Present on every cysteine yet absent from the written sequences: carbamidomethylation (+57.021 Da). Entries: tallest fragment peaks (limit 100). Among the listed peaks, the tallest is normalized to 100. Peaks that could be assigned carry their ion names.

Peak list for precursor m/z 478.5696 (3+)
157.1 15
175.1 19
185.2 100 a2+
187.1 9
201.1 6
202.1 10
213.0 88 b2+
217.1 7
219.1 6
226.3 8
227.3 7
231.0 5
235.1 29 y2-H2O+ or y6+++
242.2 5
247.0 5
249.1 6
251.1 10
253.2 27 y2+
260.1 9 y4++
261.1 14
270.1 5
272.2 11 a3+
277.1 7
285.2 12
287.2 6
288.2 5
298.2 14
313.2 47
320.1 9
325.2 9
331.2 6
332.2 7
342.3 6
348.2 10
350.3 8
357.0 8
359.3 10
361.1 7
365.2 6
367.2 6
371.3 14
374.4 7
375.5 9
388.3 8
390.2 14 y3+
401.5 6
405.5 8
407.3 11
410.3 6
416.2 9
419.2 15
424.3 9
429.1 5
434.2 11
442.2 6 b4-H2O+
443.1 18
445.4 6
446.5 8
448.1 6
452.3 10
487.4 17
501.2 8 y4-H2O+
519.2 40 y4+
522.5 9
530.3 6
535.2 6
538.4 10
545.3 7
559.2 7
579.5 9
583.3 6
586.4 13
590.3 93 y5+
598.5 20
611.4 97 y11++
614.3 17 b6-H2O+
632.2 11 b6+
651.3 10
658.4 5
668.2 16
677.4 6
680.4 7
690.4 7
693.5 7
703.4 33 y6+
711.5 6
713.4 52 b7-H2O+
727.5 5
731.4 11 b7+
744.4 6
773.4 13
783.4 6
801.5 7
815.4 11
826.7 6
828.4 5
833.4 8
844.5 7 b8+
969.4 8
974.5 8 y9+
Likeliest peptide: VLSCGDVLAEHPH
Confidence: 99%
Other possibilities: none
Modifications: only the fixed ones
Molecular formula: C61H96N18O20S
Theoretical neutral mass: 1432.6769 Da
Precursor mass error: +7.0 ppm
Share of listed intensity explained: 47%
Bond coverage: 8 of 12
Neutral mass: 1432.687 Da
Stretches of unproven order: V1-L2, S3-C4, G5-D6, P12-H13

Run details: The sample is from Leishmania donovani. Deep proteome profiling of Leishmania donovani HU3 promastigotes used for proteogenomic re-annotation of the genome, including new protein-coding genes, N-terminal extensions and post-translational modifications. A single cultured sample was digested by different procedures (S-Trap or in-gel, trypsin or chymotrypsin) and analysed by LC-MS/MS; there are no experimental groups. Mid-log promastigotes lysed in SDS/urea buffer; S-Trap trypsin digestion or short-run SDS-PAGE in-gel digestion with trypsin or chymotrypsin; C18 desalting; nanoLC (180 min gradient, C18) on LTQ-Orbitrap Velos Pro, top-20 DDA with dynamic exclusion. Protease for the digest: trypsin. The mass spectrometer used for acquisition was LTQ Orbitrap Velos. The fragment scans are low resolution (about ±0.5 m/z).